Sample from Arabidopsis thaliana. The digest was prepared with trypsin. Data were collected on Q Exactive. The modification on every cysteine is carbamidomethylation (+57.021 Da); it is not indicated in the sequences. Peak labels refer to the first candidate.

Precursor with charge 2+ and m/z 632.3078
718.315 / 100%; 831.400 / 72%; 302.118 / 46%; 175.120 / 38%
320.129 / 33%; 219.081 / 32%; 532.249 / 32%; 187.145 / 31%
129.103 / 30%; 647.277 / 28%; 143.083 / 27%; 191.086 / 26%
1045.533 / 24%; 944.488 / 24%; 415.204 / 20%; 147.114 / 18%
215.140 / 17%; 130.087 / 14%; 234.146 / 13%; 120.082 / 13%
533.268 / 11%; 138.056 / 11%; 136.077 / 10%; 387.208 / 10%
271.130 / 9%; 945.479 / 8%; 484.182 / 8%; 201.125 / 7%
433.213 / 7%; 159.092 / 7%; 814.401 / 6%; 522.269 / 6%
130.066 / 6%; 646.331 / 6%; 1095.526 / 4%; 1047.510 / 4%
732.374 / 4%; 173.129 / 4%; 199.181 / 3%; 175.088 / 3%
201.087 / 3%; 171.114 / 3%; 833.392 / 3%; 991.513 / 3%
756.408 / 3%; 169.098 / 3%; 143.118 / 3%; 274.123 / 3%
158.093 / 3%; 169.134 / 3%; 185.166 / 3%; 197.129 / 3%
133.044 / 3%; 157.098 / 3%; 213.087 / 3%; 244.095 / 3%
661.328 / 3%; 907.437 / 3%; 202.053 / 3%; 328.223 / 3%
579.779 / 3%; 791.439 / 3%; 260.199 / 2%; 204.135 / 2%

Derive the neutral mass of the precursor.
Multiplying (m/z − 1.00728) by 2 gives a neutral mass of 1262.601 Da.

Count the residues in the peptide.
Peptide length = 11 residues.

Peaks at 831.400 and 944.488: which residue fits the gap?
Gap 113.088: leucine or isoleucine (L/I), residue mass 113.084.

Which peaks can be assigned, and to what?
175.120: y1 +R
532.249: y4 +QND
647.277: y5 +D
718.315: y6 +A
831.400: y7 +I
944.488: y8 +L
1045.533: y9 +T
219.081: b2 +SM
320.129: b3 +T
433.213: b4 +L
158.093: y1-NH3
302.118: b3-H2O
415.204: b4-H2O
191.086: a2
187.145: internal TL-CO
197.129: internal TL-H2O
215.140: internal TL
244.095: internal DQ
328.223: internal TLI

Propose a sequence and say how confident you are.
SMTLIADQNDR - very strong

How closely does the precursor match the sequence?
+6.8 ppm, based on a calculated m/z of 632.3035.